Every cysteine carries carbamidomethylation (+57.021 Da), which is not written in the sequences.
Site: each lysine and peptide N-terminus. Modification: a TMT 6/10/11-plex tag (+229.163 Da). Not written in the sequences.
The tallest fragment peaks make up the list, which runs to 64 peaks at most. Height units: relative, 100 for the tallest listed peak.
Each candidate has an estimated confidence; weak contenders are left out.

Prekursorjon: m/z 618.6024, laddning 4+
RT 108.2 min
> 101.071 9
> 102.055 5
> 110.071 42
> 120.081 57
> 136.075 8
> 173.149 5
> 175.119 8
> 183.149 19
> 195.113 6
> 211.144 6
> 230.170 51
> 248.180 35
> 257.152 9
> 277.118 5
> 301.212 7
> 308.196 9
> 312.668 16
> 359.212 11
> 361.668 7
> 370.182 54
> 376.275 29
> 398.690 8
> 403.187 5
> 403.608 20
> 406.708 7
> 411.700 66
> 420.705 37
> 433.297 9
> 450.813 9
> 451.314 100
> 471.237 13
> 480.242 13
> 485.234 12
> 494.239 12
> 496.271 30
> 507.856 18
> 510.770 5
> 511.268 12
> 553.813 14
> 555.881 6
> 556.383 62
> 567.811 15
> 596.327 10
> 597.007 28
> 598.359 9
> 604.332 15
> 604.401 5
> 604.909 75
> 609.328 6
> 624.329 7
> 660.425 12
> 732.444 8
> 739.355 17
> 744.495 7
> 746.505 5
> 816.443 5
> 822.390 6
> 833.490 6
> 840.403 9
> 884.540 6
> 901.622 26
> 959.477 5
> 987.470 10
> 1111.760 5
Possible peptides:
1. EHQDTFFEPPLPAKK: 0.99
Modifications: only the fixed ones
Formula: C107[13C]12H182N23[15N]3O30
Calculated mass: 2470.3829 Da
Explained intensity: 75%
Cleavages seen: 11 of 14
Protein's organism: Mus musculus
Order not shown by the fragments: F7-E8, P12-K14
Peak identities: immonium Q at 101.071, immonium E at 102.055, immonium H at 110.071, immonium F at 120.081, int. PL-CO at 183.149, int. PP at 195.113, int. PL at 211.144, cleaved tag at 230.170, int. FE at 277.118, y4+++ at 301.212, int. PPL at 308.196, b3++ at 312.668, b1 at 359.212, b4-NH3++ at 361.668, b4++ at 370.182, y1 at 376.275, y7+++ at 403.608, b5-H2O++ at 411.700, b5++ at 420.705, y4++ at 451.314, b6-H2O++ at 485.234, b6++ at 494.239, b2 at 496.271, y5++ at 507.856, y6++ at 556.383, y7++ at 604.909, b3 at 624.329, y8-H2O++ at 660.425, b4 at 739.355, b5-H2O at 822.390, b5 at 840.403, y4 at 901.622, a6 at 959.477, b6 at 987.470, y6 at 1111.760

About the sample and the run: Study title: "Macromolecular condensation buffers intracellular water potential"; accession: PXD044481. Sample origin: Mus musculus. Recorded for this sample: material: primary lung fibroblasts; tmt channels: control, hypoosmotic, hyperosmotic, low temperature, high temperature (duplicates) mixed in one run. Cleavage enzyme: trypsin. Instrument used: Q Exactive. Fragmentation used: HCD.